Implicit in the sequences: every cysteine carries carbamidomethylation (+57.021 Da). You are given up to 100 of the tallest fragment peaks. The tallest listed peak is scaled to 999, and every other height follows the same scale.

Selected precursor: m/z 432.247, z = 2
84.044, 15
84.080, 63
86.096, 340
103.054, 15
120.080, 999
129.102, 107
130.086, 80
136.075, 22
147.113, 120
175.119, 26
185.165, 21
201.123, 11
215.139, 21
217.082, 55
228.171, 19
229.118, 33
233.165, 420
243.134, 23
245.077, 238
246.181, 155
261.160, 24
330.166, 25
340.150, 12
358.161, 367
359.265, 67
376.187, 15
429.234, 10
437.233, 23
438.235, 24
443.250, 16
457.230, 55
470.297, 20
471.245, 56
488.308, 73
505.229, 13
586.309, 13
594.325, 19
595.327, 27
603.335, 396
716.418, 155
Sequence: FIDELVK
Conf.: firm
Chemical formula: C41H66N8O12 | Matched intensity: 95% | Bonds covered: 6 of 6 | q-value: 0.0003 | Source protein: Plasma membrane-associated cation-binding protein 1 (KIW84_014233, A0A9D5BM68) | Taxon: Pisum sativum
What each peak is: 147.113 y1 | 246.181 y2 | 359.265 y3 | 488.308 y4 | 603.335 y5 | 716.418 y6 | 261.160 b2 | 376.187 b3 | 505.229 b4 | 129.102 y1-H2O | 130.086 y1-NH3 | 228.171 y2-H2O | 470.297 y4-H2O | 586.309 y5-NH3 | 233.165 a2 | 201.123 internal ID-CO | 215.139 internal EL-CO | 217.082 internal DE-CO | 229.118 internal ID | 243.134 internal EL | 245.077 internal DE | 340.150 internal IDE-H2O | 358.161 internal IDE | 457.230 internal DELV | 471.245 internal IDEL | 84.044 immonium E-H2O | 84.080 immonium K-NH3 | 86.096 immonium L/I | 120.080 immonium F

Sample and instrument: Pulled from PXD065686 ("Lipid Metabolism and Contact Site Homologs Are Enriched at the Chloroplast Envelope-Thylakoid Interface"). The biological material was derived from Lathyrus oleraceus. The protease here was trypsin. Mass spectrometer used: Orbitrap Eclipse.